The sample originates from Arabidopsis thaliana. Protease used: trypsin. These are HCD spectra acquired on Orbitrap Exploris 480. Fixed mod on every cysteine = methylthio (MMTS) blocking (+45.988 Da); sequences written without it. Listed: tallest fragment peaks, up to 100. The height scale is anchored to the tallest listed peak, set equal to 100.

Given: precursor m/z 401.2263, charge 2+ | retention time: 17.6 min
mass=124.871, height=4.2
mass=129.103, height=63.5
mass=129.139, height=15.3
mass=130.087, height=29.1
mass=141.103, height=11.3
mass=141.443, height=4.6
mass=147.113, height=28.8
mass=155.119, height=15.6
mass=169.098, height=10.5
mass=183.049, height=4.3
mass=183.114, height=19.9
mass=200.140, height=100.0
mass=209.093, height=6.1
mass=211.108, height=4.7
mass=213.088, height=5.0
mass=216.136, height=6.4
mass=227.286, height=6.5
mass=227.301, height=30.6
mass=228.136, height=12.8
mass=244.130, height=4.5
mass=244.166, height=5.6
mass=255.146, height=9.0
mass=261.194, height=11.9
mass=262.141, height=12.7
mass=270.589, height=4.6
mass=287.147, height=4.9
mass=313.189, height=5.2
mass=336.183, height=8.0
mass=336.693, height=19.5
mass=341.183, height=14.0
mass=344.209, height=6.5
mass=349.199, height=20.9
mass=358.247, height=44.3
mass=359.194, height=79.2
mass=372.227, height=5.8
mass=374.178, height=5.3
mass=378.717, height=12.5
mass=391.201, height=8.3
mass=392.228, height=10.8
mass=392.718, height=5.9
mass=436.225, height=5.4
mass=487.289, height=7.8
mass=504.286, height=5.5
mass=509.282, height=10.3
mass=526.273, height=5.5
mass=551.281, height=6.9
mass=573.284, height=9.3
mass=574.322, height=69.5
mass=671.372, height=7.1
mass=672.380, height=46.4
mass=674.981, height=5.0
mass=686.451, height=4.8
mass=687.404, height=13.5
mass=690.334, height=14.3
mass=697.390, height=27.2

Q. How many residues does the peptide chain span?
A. Number of residues: 7.

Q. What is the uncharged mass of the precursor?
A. The calculation (m/z − 1.00728) × 2 returns 800.438 Da.

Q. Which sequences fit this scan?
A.
  NLSKPDK (confidence 0.99)

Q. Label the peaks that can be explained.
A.
147.113 → y1
262.141 → y2
359.194 → y3
487.289 → y4
574.322 → y5
687.404 → y6
344.209 → y6(2+)
228.136 → b2
129.103 → y1-H2O
130.087 → y1-NH3
244.130 → y2-H2O
341.183 → y3-H2O
211.108 → b2-NH3
200.140 → a2
392.228 → precursor-H2O(2+)
392.718 → precursor-NH3(2+)
213.088 → int(PD)
216.136 → int(SK)
313.189 → int(SKP)